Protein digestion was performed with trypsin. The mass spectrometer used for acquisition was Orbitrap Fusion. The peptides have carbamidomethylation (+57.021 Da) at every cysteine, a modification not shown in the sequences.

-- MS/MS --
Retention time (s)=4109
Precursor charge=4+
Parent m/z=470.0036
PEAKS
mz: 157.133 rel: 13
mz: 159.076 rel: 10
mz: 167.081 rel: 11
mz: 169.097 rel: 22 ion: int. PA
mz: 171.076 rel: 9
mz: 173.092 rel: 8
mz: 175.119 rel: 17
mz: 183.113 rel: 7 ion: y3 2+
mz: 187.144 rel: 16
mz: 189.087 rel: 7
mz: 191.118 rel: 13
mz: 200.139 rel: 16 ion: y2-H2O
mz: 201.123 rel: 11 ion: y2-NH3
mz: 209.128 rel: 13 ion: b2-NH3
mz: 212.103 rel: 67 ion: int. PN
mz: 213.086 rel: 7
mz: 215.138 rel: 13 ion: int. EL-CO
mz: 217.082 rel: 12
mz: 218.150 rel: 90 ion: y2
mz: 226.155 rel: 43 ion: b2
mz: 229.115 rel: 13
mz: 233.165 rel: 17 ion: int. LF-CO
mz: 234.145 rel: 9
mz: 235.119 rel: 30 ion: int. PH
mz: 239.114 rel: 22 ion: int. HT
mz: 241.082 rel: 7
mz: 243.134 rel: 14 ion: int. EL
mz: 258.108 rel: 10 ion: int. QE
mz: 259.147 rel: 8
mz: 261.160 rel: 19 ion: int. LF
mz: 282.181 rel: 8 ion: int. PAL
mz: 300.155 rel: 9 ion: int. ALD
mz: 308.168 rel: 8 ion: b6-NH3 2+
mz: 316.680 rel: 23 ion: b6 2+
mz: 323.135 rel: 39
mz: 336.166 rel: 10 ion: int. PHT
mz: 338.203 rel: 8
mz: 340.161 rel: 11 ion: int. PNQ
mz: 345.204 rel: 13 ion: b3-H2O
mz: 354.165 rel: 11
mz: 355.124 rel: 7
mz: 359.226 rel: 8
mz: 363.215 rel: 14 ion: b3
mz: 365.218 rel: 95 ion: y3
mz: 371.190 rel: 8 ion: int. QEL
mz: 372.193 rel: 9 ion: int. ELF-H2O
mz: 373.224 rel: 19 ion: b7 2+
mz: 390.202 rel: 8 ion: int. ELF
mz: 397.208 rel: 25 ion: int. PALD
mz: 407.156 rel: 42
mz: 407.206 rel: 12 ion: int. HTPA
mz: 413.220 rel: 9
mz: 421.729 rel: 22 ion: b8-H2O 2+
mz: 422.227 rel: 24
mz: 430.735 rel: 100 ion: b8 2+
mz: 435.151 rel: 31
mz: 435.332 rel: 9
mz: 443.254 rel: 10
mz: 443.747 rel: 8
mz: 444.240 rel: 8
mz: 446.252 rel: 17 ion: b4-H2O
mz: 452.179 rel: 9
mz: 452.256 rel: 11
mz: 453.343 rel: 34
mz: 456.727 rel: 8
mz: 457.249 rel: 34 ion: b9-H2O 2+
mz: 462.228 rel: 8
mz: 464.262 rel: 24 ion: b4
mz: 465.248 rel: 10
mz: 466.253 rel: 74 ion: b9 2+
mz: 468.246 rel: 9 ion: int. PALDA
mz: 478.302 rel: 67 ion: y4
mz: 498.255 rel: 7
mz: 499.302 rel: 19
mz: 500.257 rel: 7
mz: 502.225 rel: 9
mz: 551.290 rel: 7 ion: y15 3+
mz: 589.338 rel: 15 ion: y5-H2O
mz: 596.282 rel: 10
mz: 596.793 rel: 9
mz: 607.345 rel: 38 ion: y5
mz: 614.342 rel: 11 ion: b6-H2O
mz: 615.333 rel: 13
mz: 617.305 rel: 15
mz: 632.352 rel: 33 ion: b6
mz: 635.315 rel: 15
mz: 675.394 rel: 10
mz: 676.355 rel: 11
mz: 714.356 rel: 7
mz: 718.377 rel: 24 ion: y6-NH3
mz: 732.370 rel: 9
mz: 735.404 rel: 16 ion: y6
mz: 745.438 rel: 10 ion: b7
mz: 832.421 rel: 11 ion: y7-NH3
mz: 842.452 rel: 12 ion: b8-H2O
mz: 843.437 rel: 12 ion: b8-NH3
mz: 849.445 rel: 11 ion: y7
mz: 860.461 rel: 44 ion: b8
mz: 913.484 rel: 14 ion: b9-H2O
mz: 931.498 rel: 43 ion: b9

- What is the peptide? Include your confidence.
  KPHTPALDAPNQELFAK (99%)

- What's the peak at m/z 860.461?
  The ion at m/z 860.461 is b8, corresponding to the first 8 residues (KPHTPALD), charge 1+.

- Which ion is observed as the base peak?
  m/z: 430.735 | Ion: b8 2+ | Description: the first 8 residues (KPHTPALD), charge 2+

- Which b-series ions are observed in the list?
  b2, b3, b4, b6, b7, b8 and b9.

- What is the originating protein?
  Poly(3-hydroxyalkanoate) polymerase (phaC, Q5LTW8, Ruegeria pomeroyi), residues 41 to 57.